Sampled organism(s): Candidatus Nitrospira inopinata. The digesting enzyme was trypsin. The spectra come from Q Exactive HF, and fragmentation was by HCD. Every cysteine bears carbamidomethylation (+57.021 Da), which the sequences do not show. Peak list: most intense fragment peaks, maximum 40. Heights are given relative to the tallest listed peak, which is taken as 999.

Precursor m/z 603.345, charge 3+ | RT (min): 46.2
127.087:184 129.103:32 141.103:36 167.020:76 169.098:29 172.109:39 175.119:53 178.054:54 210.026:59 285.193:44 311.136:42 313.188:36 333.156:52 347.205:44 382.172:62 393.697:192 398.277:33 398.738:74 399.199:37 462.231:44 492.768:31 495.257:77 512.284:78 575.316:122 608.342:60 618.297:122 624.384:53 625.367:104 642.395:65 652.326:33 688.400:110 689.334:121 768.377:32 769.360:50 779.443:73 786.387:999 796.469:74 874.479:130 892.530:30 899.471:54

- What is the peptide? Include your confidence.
  QAQAILK(carb)LLPAGNSQGR, probable

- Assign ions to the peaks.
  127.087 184 unassigned
129.103 32 unassigned
141.103 36 int. PA-CO
167.020 76 unassigned
169.098 29 int. PA
172.109 39 a2
175.119 53 y1
178.054 54 unassigned
210.026 59 unassigned
285.193 44 int. LK(carb)
311.136 42 b3-NH3
313.188 36 int. QAI
333.156 52 unassigned
347.205 44 unassigned
382.172 62 b4-NH3
393.697 192 y8++
398.277 33 int. ILK(carb)
398.738 74 b7++
399.199 37 b4
462.231 44 unassigned
492.768 31 unassigned
495.257 77 b5-NH3
512.284 78 b5
575.316 122 unassigned
608.342 60 b6-NH3
618.297 122 y6
624.384 53 b12++
625.367 104 b6
642.395 65 unassigned
652.326 33 unassigned
688.400 110 unassigned
689.334 121 y7
768.377 32 y8-H2O
769.360 50 y8-NH3
779.443 73 b7-NH3
786.387 999 y8
796.469 74 b7
874.479 130 unassigned
892.530 30 b8-NH3
899.471 54 y9

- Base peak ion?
  It is y8 at m/z 786.387: the last 8 residues (PAGNSQGR), charge 1+.